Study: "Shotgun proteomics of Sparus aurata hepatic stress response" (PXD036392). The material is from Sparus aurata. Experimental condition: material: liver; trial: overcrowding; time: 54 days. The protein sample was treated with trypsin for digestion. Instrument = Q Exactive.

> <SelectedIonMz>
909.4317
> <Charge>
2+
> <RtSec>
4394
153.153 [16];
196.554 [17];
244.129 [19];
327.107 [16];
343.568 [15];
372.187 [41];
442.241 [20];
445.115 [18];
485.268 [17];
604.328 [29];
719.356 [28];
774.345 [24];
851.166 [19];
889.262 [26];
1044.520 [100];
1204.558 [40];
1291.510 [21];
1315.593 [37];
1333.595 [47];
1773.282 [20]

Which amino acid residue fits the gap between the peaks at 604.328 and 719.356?
With a residue mass of 115.027, aspartate (D) matches the gap of 115.028.

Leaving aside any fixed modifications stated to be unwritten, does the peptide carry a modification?
Yes, carbamidomethylation on C7.

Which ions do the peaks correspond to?
| m/z | ion |
|---|---|
| 604.33 | y6 |
| 719.36 | y7 |
| 1044.52 | y10 |
| 1204.56 | y11 |
| 1333.60 | y12 |
| 244.13 | b3 |
| 372.19 | b4 |
| 485.27 | b5 |
| 774.35 | b7 |
| 1315.59 | b12 |

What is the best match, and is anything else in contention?
SGVQIEC(+57.02)PEVDTEGGLK, 0.99